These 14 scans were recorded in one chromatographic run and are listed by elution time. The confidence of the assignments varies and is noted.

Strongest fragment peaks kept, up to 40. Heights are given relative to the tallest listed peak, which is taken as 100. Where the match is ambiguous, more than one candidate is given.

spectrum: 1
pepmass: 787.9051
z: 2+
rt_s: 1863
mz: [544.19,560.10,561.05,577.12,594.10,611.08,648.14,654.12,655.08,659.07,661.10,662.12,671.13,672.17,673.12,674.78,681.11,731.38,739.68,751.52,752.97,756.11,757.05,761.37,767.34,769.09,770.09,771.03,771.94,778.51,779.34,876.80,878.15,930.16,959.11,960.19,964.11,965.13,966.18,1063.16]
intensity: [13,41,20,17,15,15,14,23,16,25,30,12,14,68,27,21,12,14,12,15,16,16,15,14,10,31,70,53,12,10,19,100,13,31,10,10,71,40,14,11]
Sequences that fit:
  ILGNNVSSETPTSAGK [90%]
Mass error: +0.6 ppm
Bonds covered: 6 of 15
Fragment assignments:
| m/z | ion |
|---|---|
| 560.10 | y6 |
| 561.05 | y6 isotope |
| 594.10 | b6-17 |
| 611.08 | b6 |
| 661.10 | y7 |
| 662.12 | y7 isotope |
| 674.78 | y14^2 |
| 681.11 | b7-17 |
| 731.38 | y15^2 |
| 964.11 | y10 |
| 965.13 | y10 isotope |
| 1063.16 | y11 |

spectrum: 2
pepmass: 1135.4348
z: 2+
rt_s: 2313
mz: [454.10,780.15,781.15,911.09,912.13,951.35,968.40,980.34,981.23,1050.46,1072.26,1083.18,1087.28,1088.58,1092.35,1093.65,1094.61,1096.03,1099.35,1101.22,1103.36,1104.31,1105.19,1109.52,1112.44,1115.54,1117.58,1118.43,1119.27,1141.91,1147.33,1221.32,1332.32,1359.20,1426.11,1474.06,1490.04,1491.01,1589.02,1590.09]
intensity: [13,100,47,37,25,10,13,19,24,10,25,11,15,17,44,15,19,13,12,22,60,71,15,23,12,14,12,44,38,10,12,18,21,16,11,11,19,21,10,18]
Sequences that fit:
  M(+15.99)YGGGAGAGM(+15.99)NMGGDMPGGDYSGK [45%]
  M(+15.99)YGGGAGAGMNM(+15.99)GGDMPGGDYSGK [40%]
Fragment assignments (best match):
| m/z | ion |
|---|---|
| 454.10 | y4 |
| 780.15 | y8 |
| 781.15 | y8 isotope |
| 911.09 | y9 |
| 912.13 | y9 isotope |
| 980.34 | y22^2 |
| 981.23 | b11-18 |
| 1083.18 | y11 |
| 1359.20 | b15 |

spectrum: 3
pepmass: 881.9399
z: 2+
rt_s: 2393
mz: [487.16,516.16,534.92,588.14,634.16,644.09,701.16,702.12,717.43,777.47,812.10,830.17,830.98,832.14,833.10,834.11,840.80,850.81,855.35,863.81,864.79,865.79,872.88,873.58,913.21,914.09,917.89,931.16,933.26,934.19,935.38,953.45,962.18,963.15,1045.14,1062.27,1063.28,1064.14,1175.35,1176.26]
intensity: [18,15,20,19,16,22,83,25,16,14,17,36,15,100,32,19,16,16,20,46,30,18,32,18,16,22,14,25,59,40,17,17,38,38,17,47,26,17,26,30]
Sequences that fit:
  VSGESQLETPTVDVSSK [90%]
Mass error: +1.1 ppm
Bonds covered: 6 of 16
Fragment assignments:
| m/z | ion |
|---|---|
| 534.92 | y5 |
| 588.14 | b6 or y11^2 |
| 634.16 | y6 |
| 701.16 | b7 |
| 702.12 | b7 isotope |
| 812.10 | b8-18 |
| 830.17 | b8 |
| 830.98 | b8 isotope |
| 832.14 | y8 |
| 833.10 | y8 isotope |
| 872.88 | p-18^2 |
| 913.21 | b9-18 |
| 914.09 | b9-17 |
| 931.16 | b9 |
| 933.26 | y9 |
| 934.19 | y9 isotope |
| 1062.27 | y10 |
| 1063.28 | y10 isotope |
| 1175.35 | y11 |

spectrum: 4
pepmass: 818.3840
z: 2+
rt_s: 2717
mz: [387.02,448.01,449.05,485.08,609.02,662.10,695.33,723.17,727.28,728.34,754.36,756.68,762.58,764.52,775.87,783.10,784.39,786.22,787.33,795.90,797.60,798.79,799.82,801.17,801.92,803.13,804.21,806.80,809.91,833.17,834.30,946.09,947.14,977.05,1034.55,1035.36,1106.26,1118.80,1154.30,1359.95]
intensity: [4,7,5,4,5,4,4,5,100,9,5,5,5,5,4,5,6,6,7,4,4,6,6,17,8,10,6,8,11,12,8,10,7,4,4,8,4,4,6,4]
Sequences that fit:
  FQDGEILGNDVGSER [85%]
Mass error: -0.1 ppm
Bonds covered: 2 of 14
Fragment assignments:
| m/z | ion |
|---|---|
| 786.22 | b7-17 |
| 803.13 | b7 |
| 804.21 | b7 isotope |
| 809.91 | p-17^2 |
| 833.17 | y8 |
| 834.30 | y8 isotope |
| 946.09 | y9 |
| 947.14 | y9 isotope |

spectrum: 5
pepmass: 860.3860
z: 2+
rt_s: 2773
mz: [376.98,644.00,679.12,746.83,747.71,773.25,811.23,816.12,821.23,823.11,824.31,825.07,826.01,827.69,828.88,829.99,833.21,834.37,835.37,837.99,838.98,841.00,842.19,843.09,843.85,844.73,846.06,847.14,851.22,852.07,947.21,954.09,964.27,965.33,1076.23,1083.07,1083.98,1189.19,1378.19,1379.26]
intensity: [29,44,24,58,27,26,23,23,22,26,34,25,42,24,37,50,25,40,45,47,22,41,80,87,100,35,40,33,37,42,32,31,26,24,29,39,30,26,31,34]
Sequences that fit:
  VQNPVVEMDGDEMTR [90%]
Mass error: -1.7 ppm
Bonds covered: 6 of 14
Fragment assignments:
| m/z | ion |
|---|---|
| 746.83 | y13^2 |
| 811.23 | y14^2 |
| 823.11 | y7 |
| 851.22 | p-18^2 |
| 954.09 | y8 |
| 1083.07 | y9 |
| 1083.98 | y9 isotope |
| 1378.19 | y12 |
| 1379.26 | y12 isotope |

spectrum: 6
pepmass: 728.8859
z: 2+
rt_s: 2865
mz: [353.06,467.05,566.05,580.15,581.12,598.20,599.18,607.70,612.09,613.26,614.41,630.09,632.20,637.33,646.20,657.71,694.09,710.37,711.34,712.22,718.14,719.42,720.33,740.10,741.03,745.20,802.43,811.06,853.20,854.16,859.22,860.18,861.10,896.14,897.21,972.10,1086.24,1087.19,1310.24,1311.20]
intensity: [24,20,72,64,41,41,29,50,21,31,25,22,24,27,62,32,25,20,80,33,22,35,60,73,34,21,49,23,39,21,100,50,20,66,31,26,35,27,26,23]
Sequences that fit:
  ELQNLNDEQLLK [99%]
Mass error: +0.2 ppm
Bonds covered: 7 of 11
Fragment assignments:
| m/z | ion |
|---|---|
| 353.06 | b3-18 |
| 467.05 | b4-18 |
| 580.15 | b5-18 |
| 598.20 | b5 |
| 607.70 | y10^2 |
| 612.09 | y5-18 |
| 630.09 | y5 |
| 694.09 | b6-18 |
| 719.42 | p-18^2 |
| 745.20 | y6 |
| 859.22 | y7 |
| 860.18 | y7 isotope |
| 972.10 | y8 |
| 1086.24 | y9 |
| 1087.19 | y9 isotope |
| 1310.24 | b11 |
| 1311.20 | b11 isotope |

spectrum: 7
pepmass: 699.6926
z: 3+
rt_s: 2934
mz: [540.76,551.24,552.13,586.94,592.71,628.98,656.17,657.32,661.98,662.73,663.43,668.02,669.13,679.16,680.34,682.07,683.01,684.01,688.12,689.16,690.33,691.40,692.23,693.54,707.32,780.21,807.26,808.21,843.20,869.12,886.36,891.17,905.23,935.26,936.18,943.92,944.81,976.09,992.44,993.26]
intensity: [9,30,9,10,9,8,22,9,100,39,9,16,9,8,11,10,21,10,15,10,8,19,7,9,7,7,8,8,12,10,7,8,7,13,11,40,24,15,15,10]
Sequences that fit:
  LPSDASLYGLGENTQPHGIK [99%]
Mass error: +1.0 ppm
Bonds covered: 10 of 19
Fragment assignments:
| m/z | ion |
|---|---|
| 540.76 | y10^2 |
| 551.24 | y5 |
| 552.13 | y5 isotope |
| 661.98 | y19^3 |
| 679.16 | y6 |
| 707.32 | y13^2 |
| 780.21 | y7 |
| 843.20 | y16^2 |
| 886.36 | b9-18 |
| 891.17 | b17^2 |
| 943.92 | y18^2 |
| 976.09 | b19^2 |
| 992.44 | y19^2 |

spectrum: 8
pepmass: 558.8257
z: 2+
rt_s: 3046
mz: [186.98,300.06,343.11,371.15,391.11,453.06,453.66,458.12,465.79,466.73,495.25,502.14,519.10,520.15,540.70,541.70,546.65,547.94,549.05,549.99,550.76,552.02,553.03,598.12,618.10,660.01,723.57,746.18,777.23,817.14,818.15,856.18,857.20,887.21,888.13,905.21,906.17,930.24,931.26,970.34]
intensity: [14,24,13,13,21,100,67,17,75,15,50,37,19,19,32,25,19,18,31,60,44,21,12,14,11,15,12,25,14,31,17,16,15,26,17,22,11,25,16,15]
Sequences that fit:
  SVLAQVQMLK [99%]
Mass error: -0.4 ppm
Bonds covered: 7 of 9
Fragment assignments:
| m/z | ion |
|---|---|
| 186.98 | b2 |
| 300.06 | b3 |
| 343.11 | a4 |
| 371.15 | b4 |
| 391.11 | y3 |
| 465.79 | y8^2 |
| 519.10 | y4 |
| 549.99 | p-18^2 |
| 598.12 | b6 |
| 618.10 | y5 |
| 746.18 | y6 |
| 817.14 | y7 |
| 818.15 | y7 isotope |
| 930.24 | y8 |
| 931.26 | y8 isotope |
| 970.34 | b9 |

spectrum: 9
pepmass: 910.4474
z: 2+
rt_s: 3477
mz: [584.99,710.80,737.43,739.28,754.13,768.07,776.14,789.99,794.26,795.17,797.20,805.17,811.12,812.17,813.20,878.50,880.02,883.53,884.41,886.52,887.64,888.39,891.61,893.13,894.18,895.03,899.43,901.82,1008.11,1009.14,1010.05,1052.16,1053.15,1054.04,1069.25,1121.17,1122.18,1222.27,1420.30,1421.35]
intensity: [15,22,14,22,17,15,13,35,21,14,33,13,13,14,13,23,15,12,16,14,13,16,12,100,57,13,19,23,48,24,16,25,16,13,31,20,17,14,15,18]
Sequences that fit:
  AGITGPTTIDPNADYWK [90%]
Mass error: +0.8 ppm
Bonds covered: 7 of 16
Fragment assignments:
| m/z | ion |
|---|---|
| 710.80 | y12^2 |
| 739.28 | y13^2 |
| 789.99 | y14^2 |
| 794.26 | b9-18 |
| 795.17 | b9-18 isotope |
| 812.17 | b9 |
| 893.13 | y7 |
| 894.18 | y7 isotope |
| 1008.11 | y8 |
| 1009.14 | y8 isotope |
| 1121.17 | y9 |
| 1122.18 | y9 isotope |
| 1222.27 | y10 |
| 1420.30 | y12 |

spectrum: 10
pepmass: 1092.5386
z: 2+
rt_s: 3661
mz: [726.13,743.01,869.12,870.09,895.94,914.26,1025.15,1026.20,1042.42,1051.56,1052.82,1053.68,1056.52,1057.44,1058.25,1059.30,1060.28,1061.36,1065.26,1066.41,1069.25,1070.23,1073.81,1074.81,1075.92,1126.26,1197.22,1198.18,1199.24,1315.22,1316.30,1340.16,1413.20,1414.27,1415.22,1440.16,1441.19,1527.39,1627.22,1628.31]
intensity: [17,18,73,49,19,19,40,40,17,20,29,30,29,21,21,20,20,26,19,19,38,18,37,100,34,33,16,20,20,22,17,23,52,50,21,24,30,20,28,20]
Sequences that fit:
  TTDGGLLISEATGVSDTAQGYK [90%]
Mass error: +1.5 ppm
Bonds covered: 5 of 21
Fragment assignments:
| m/z | ion |
|---|---|
| 869.12 | y8 |
| 870.09 | y8 isotope |
| 1025.15 | y10 |
| 1126.26 | y11 |
| 1197.22 | y12 |
| 1413.20 | y14 |
| 1414.27 | y14 isotope |

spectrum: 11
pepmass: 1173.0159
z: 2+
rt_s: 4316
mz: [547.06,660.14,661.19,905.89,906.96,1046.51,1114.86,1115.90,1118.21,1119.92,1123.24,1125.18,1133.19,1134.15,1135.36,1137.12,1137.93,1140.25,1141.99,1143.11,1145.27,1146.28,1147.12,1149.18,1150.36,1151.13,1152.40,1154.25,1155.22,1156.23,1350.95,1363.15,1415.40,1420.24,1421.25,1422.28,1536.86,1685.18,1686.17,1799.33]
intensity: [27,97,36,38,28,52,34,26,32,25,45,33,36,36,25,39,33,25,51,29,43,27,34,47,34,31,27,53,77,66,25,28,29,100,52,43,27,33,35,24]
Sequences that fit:
  SSQEFC(+57.02)SVGDDSC(+57.02)LILWDAR [90%]
Mass error: +3.1 ppm
Bonds covered: 6 of 19
Fragment assignments:
| m/z | ion |
|---|---|
| 547.06 | y4 |
| 660.14 | y5 |
| 661.19 | y5 isotope |
| 1046.51 | y8 |
| 1133.19 | y9 |
| 1363.15 | y11 |
| 1420.24 | y12 |
| 1421.25 | y12 isotope |
| 1685.18 | b15 |
| 1686.17 | b15 isotope |

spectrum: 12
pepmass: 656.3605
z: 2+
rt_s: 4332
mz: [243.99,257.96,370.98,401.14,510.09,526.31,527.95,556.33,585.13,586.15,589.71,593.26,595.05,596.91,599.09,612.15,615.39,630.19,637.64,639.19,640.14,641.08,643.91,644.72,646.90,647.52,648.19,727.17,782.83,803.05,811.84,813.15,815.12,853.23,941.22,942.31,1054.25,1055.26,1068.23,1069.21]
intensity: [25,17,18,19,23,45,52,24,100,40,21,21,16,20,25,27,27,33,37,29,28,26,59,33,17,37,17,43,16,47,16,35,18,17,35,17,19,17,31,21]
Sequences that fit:
  WALQDIPIMPK [99%]
Mass error: +0.6 ppm
Bonds covered: 5 of 10
Fragment assignments:
| m/z | ion |
|---|---|
| 243.99 | y2 |
| 257.96 | b2 |
| 370.98 | b3 |
| 527.95 | y9^2 |
| 585.13 | y5 |
| 586.15 | y5 isotope |
| 596.91 | b5-17 |
| 647.52 | p-18^2 |
| 727.17 | b6 |
| 813.15 | y7 |
| 941.22 | y8 |
| 942.31 | y8 isotope |
| 1054.25 | y9 |
| 1068.23 | b9 |
| 1069.21 | b9 isotope |

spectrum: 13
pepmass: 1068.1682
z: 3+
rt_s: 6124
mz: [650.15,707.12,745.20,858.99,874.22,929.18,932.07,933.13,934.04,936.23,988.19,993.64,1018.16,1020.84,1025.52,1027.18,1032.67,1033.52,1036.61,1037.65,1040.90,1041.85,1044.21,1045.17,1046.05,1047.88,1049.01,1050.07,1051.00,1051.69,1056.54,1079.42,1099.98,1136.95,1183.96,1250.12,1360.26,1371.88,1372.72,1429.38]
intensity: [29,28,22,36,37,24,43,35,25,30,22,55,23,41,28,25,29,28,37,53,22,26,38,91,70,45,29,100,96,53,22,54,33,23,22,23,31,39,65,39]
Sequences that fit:
  (+42.01)-ATMNPFDLLGDNDNDDPSQLIESAAQLQK [90%]
Mass error: +1.7 ppm
Bonds covered: 10 of 28
Fragment assignments:
| m/z | ion |
|---|---|
| 745.20 | y7 |
| 874.22 | y8 |
| 932.07 | b8 |
| 936.23 | y17^2 |
| 988.19 | b18^2 |
| 993.64 | y18^2 |
| 1027.18 | b9-18 |
| 1041.85 | y19-18^2 |
| 1045.17 | b9 |
| 1046.05 | b9 isotope |
| 1051.69 | b19^2 |
| 1079.42 | y20^2 |
| 1183.96 | y22-17^2 or y22-18^2 |
| 1250.12 | y23^2 |
| 1371.88 | y25^2 |
| 1429.38 | y26^2 or b13-17 |

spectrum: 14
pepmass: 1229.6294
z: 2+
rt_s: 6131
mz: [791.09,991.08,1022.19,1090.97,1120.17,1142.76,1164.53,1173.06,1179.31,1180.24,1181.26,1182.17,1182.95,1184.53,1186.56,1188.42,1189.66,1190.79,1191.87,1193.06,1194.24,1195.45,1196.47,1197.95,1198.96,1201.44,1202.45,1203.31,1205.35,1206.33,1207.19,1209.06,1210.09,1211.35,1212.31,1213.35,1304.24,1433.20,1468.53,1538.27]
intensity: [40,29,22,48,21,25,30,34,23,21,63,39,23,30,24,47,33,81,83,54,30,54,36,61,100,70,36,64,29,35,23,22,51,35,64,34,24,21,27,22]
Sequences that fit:
  QLVDVVGAMLQIAEAESLEEGTR [60%]
Fragment assignments: no ion series assigned

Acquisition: The digesting enzyme was trypsin. Fragmentation by CID. Fragment masses are of low resolution, good to about 0.5 m/z.